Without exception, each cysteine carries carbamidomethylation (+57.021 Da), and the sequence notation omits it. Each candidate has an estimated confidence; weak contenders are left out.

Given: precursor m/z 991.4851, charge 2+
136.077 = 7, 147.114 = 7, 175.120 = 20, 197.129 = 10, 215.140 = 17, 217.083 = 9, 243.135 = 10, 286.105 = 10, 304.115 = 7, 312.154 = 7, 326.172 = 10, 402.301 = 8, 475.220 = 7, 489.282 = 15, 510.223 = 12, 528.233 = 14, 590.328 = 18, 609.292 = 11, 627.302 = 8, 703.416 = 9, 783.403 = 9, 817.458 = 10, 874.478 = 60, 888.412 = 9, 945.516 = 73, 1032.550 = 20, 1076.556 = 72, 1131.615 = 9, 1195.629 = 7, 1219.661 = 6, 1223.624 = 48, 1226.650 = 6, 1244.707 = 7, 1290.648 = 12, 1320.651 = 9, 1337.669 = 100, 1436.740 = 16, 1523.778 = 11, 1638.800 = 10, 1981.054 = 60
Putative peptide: ELTDSVNFMAGNLTSQVR 99%
Calculated monoisotopic mass: 1980.9575 Da
Mass error: -0.9 ppm
Protein: histidine kinase (rcsC, A0ABY3YXY5)
Order taken from the database: E1-L2, S15-V17
Fragment matches: 175.120 y1, 215.140 a2, 217.083 internal TD, 243.135 b2, 286.105 internal TDS-H2O, 304.115 internal TDS, 326.172 b3-H2O, 489.282 y4, 528.233 b5-H2O, 590.328 y5, 627.302 b6-H2O, 703.416 y6, 817.458 y7, 874.478 y8, 888.412 b8-H2O, 945.516 y9, 1076.556 y10, 1223.624 y11, 1320.651 y12-NH3, 1337.669 y12, 1436.740 y13, 1523.778 y14, 1638.800 y15

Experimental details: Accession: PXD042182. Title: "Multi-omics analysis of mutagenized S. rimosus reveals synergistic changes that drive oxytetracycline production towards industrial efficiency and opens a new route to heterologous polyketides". Sample from Streptomyces rimosus subsp. rimosus. Recorded for this sample: material: cells. The protease used was trypsin. Note that the instrument was Q Exactive HF. Fragments with a clear isotope pattern were recalculated as singly charged ions.